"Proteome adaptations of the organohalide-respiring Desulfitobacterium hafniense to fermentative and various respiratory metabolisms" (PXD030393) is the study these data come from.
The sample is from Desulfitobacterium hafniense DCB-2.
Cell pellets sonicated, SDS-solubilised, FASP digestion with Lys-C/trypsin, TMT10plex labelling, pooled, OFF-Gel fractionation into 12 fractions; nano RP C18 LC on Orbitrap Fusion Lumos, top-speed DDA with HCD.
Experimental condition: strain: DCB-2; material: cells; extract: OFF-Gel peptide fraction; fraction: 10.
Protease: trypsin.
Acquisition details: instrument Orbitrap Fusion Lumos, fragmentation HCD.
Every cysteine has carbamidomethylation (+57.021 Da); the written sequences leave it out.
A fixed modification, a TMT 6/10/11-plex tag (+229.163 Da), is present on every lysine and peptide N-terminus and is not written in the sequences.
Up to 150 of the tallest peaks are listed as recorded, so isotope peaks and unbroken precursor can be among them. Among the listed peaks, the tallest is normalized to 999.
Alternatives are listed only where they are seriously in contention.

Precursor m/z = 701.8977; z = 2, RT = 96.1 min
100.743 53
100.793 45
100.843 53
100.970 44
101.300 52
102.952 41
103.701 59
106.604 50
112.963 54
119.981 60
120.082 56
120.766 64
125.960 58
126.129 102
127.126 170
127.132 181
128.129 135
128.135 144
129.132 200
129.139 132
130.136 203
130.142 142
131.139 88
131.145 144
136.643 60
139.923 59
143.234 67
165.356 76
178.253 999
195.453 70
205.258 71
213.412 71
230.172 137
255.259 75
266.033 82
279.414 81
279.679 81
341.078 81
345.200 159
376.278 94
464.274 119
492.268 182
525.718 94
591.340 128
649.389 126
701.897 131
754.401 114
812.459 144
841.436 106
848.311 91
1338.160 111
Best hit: DFVYSWK (0.99)
PTMs: only the fixed ones | Molecular formula: C63[13C]8H101N11[15N]2O16 | Calculated monoisotopic mass: 1401.7698 Da | Error: +7.8 ppm | From protein: Extracellular solute-binding protein family 5 (Dhaf_3016, B8FZX8) | Protein positions: 118-124 | Precursor neutral mass: 1401.781 Da | Order not shown by the fragments: none
Assigned peaks:
- 120.082: imm(F)
- 126.129: reporter ion
- 127.126: reporter ion
- 127.132: reporter ion
- 128.129: reporter ion
- 128.135: reporter ion
- 129.132: reporter ion
- 129.139: reporter ion
- 130.136: reporter ion
- 130.142: reporter ion
- 131.139: reporter ion
- 131.145: reporter ion
- 230.172: whole tag
- 345.200: b1
- 376.278: y1
- 464.274: a2
- 492.268: b2
- 591.340: b3
- 649.389: y3
- 701.897: p 2+
- 754.401: b4
- 812.459: y4
- 841.436: b5